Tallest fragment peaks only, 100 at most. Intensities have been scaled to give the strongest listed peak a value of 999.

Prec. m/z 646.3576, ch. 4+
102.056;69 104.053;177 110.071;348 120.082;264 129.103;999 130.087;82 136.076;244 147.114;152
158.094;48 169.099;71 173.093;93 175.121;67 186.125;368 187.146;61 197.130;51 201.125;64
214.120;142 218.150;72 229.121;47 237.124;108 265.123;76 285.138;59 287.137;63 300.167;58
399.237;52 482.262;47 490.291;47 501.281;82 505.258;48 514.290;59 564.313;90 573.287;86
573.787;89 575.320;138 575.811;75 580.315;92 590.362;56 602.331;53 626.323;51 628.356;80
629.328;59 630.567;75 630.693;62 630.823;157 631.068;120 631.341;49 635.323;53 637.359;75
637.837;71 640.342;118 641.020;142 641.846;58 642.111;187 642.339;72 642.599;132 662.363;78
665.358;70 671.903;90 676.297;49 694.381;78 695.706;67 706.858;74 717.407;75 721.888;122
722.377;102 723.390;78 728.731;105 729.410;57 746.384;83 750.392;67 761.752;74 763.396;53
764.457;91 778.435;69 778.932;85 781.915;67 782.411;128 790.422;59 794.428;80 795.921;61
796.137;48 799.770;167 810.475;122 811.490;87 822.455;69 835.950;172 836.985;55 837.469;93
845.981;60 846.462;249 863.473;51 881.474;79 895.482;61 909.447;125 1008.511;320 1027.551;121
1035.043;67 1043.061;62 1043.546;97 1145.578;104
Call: GKNVVTANKDLLALHGEELFNTAK - 99%
Mods: none
Molecular formula: C114H188N32O36
Backbone bonds with an ion: 15 of 23
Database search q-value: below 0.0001
Residues whose order the peaks leave open: G1-K2, T6-K9, A13-L14, G16-E17, E18-L19, N21-T22
Fragment assignments:
102.056 → imm. E
110.071 → imm. H
120.082 → imm. F
129.103 → y1-H2O
130.087 → y1-NH3
147.114 → y1
169.099 → b2-NH3
186.125 → b2
201.125 → y2-NH3
218.150 → y2
287.137 → internal TAN
300.167 → b3
399.237 → b4
514.290 → b10(2+)
573.287 → y10(2+)
573.787 → y10(2+) iso1
580.315 → y5
641.846 → prec-H2O(4+)
642.111 → prec-NH3(4+)
665.358 → y12(2+)
695.706 → y19(3+)
717.407 → b20(3+)
721.888 → y13(2+)
728.731 → y20(3+)
761.752 → y21(3+)
778.435 → y14(2+)
778.932 → y14(2+) iso1
799.770 → y22(3+)
822.455 → y7
835.950 → y15(2+)
1008.511 → y9
1027.551 → b10
1043.061 → y19(2+)
1145.578 → y10

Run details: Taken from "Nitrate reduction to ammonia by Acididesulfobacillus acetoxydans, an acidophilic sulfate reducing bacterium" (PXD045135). Species sampled: Acididesulfobacillus acetoxydans. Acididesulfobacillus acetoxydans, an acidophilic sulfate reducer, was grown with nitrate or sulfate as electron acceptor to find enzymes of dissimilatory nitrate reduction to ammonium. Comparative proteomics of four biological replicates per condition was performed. Sample details: strain: DSM 29876; material: cells; medium: anoxic basal medium with glycerol and yeast extract; time: mid-exponential phase; treatment: sulfate as electron acceptor (20 mM sulfate). Protein digestion was performed with trypsin. Run on Orbitrap Exploris 480, fragmented with HCD.